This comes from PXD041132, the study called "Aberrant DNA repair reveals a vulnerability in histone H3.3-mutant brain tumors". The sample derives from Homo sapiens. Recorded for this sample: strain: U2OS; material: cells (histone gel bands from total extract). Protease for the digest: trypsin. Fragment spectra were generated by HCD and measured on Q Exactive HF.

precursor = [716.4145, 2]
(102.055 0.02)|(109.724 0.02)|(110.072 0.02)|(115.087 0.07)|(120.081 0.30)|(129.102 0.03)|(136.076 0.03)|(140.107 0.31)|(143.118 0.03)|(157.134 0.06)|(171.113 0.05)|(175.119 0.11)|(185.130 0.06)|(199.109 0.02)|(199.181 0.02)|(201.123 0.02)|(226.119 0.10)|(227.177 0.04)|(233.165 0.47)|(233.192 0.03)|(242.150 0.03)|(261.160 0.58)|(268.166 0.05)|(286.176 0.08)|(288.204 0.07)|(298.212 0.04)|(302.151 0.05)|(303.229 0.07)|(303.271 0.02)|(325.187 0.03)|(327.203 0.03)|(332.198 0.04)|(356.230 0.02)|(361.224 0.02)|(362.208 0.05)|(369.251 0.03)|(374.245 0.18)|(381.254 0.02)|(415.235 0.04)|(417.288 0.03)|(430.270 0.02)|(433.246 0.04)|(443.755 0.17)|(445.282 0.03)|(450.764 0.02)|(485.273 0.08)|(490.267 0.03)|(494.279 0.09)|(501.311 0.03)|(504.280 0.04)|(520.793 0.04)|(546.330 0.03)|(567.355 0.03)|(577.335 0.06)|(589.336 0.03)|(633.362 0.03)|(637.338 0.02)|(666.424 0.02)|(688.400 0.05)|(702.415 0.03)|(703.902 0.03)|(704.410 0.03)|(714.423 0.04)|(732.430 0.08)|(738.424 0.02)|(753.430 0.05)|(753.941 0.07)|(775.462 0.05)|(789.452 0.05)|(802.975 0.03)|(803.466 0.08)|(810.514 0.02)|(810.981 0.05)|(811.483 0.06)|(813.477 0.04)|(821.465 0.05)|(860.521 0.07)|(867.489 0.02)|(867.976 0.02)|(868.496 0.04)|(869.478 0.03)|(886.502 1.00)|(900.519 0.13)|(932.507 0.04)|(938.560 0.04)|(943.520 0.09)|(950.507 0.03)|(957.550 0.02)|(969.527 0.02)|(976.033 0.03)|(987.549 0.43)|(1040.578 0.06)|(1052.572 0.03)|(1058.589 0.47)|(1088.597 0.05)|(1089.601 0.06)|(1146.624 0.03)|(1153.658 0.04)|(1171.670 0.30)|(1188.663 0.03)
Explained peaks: 175.119 is y1; 288.204 is y2; 504.280 is y4; 688.400 is y5; 789.452 is y6; 886.502 is y7; 443.755 is y7^2; 987.549 is y8; 494.279 is y8^2; 1058.589 is y9; 1171.670 is y10; 261.160 is b2; 374.245 is b3; 445.282 is b4; 546.330 is b5; 868.496 is y7-18; 869.478 is y7-17; 485.273 is y8-18^2; 1040.578 is y9-18; 520.793 is y9-18^2; 1153.658 is y10-18; 577.335 is y10-18^2; 356.230 is b3-18; 233.165 is a2; 417.288 is a4; 157.134 is int LA-28; 171.113 is int TP-28; 185.130 is int LA; 199.109 is int TP; 199.181 is int LL-28; 227.177 is int LL; 268.166 is int TK[Propionyl]-18; 286.176 is int TK[Propionyl]; 298.212 is int LLA; 102.055 is imm. E; 120.081 is imm. F
Proposed peptide: FLLATPTK[Propionyl]SELR (fairly high)
Mods: propionylation on K8
Formula: C66H110N16O19
Protein match: BTB/POZ domain-containing protein KCTD9 (KCTD9, Q7L273)
Protein positions: 208-219
Protein's organism: Homo sapiens
Observed mass: 1430.814 Da
Order taken from the database: F1-L2, S9-E10